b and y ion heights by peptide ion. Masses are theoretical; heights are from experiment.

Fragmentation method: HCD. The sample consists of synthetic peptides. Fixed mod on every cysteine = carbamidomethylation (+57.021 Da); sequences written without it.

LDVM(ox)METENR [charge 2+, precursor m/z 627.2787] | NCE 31
'175.119' '7' = y1, '229.118' '27' = b2, '289.162' '16' = y2, '328.187' '19' = b3, '418.204' '10' = y3,
'463.689' '15' = y7++, '475.222' '13' = b4, '513.223' '14' = y8++, '519.252' '33' = y4, '606.263' '2' = b5,
'648.295' '45' = y5, '735.305' '2' = b6, '779.335' '100' = y6, '926.371' '45' = y7, '1025.439' '11' = y8,
'1140.466' '15' = y9

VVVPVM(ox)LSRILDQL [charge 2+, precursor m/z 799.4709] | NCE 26
'199.144' '60' = b2, '260.160' '8' = y2, '298.213' '19' = b3, '375.187' '9' = y3, '395.265' '2' = b4,
'488.271' '3' = y4, '601.356' '2' = y5, '602.342' '1' = y10++, '641.369' '1' = b6, '650.868' '100' = y11++,
'669.894' '2' = b12++, '700.403' '30' = y12++, '733.924' '2' = b13++, '757.457' '3' = y6, '844.489' '5' = y7,
'957.573' '4' = y8, '997.586' '2' = b9, '1104.608' '7' = y9, '1110.670' '2' = b10, '1203.677' '2' = y10,
'1223.754' '5' = b11, '1300.729' '34' = y11, '1338.781' '3' = b12, '1399.798' '3' = y12

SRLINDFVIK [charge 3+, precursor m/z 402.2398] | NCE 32
'147.113' '79' = y1, '180.136' '2' = y3++, '235.658' '1' = b4++, '244.140' '70' = b2, '253.670' '3' = y4++,
'260.197' '77' = y2, '350.193' '5' = b6++, '357.224' '100' = b3, '359.265' '52' = y3, '470.309' '66' = b4,
'506.334' '26' = y4, '584.352' '24' = b5, '621.361' '21' = y5, '699.378' '69' = b6, '735.404' '15' = y6,
'846.447' '7' = b7, '945.515' '2' = b8